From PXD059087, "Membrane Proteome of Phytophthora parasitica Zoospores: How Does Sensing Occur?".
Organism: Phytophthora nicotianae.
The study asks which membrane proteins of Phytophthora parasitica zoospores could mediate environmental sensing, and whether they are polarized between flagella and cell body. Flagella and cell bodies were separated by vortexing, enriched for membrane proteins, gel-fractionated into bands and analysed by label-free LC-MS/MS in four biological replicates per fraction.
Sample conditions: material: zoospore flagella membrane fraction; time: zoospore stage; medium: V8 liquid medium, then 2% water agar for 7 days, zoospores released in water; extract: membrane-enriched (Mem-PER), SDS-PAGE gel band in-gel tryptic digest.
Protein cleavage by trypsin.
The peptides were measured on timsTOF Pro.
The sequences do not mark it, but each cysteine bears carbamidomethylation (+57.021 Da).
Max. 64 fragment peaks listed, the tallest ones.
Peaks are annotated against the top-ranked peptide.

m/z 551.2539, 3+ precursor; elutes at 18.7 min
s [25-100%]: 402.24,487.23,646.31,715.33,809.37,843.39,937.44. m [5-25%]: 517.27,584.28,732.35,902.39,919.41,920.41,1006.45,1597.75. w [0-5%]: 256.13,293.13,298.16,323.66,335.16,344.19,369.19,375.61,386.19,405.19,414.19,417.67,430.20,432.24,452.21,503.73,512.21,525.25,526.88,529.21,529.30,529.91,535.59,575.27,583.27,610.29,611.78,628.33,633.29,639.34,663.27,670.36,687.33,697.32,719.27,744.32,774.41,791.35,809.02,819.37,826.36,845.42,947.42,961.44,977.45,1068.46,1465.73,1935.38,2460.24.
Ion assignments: 809.37: y7+; 715.33: b6+; 646.31: y6+; 843.39: b7+; 937.44: y8+; 487.23: b4+; 402.24: y4+; 517.27: y5+; 920.41: y8-NH3+; 584.28: b5+; 919.41: y8-H2O+; 1006.45: b8+; 430.20: b3+; 826.36: b7-NH3+; 697.32: b6-H2O+; 583.27: y10++; 744.32: b13-H2O++; 405.19: y7++; 503.73: b8++; 323.66: y6++; 256.13: int. PTG; 1068.46: y9+; 611.78: y11++
Proposed peptide: KWDGPMQYEDPTGK (very strong, 99%)
Modifications: none; Calculated mass: 1650.7348 Da; Precursor mass error: +3.1 ppm; Cleavages seen: 8 of 13; Observed mass: 1650.740 Da; Order not fixed by the main ion series: K1-D3, P11-K14